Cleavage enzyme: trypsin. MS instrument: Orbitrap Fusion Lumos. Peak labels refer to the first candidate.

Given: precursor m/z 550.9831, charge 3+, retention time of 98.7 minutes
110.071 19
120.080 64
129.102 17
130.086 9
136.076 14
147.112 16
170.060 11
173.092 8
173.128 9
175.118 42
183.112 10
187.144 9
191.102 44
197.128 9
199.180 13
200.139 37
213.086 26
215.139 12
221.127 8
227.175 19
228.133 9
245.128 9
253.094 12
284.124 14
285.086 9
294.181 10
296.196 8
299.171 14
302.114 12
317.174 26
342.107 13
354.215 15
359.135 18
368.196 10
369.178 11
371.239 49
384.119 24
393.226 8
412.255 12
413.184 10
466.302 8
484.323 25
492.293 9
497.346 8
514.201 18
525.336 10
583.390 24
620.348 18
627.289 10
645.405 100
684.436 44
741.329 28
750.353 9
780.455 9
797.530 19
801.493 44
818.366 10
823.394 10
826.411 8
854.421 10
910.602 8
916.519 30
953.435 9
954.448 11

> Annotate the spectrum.
y1	175.12
y3	371.24
y4	484.32
y5	583.39
y6	684.44
y8	910.60
b2	228.13
b6	741.33
y3-NH3	354.22
a2	200.14
int. FNHD	514.20
H immonium	110.07
F immonium	120.08

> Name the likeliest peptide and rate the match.
NIFNHDILTVLPVR
P(correct): 0.99

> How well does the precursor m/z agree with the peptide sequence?
Theory gives m/z 550.9824; the error is then +1.3 ppm.

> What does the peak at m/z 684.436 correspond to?
The ion at m/z 684.436 is y6, corresponding to the last 6 residues (TVLPVR), charge 1+.